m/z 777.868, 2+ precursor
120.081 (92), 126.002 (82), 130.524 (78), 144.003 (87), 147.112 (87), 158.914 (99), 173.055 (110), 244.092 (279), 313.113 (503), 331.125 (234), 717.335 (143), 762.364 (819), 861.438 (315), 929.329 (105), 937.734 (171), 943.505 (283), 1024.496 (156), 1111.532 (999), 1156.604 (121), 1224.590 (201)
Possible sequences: {"DGASISYVGSDENIK": "confident, 99%"}
Theoretical neutral mass: 1553.7209 Da | Explained intensity: 75% | Backbone bonds with an ion: 8 of 14 | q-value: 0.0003 | Taxon: Flavobacterium johnsoniae | Neutral mass: 1553.721 Da | Order not shown by the fragments: D1-G2, G9-I14
Peak annotations:
ion	m/z
y1	147.112
b2	173.055
b3	244.092
b4-H2O	313.113
b4	331.125
y7	762.364
y8	861.438
y9	1024.496
y10	1111.532
y11	1224.590

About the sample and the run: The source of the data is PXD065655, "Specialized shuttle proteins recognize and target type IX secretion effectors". The sample is from Flavobacterium johnsoniae. The study asks which PorP/SprF-like shuttle proteins recognize Type B C-terminal domains (CTDs) of type IX secretion substrates in Flavobacterium johnsoniae. Strains producing sfGFP fused to various CTDs, or periplasmic sfGFP as a control, were cross-linked and anti-GFP pull-downs were analysed by label-free quantitative proteomics, with three biological replicates each injected three times. Conditions of this sample: strain: CJ1827 (streptomycin-resistant derivative of ATCC 17061); material: cell lysate; medium: Casitone Yeast Extract (CYE); extract: anti-GFP co-immunoprecipitation after DSSO cross-linking. The digest was prepared with trypsin. Note that the instrument was Q Exactive Plus. Fragments with a clear isotope pattern were recalculated as singly charged ions.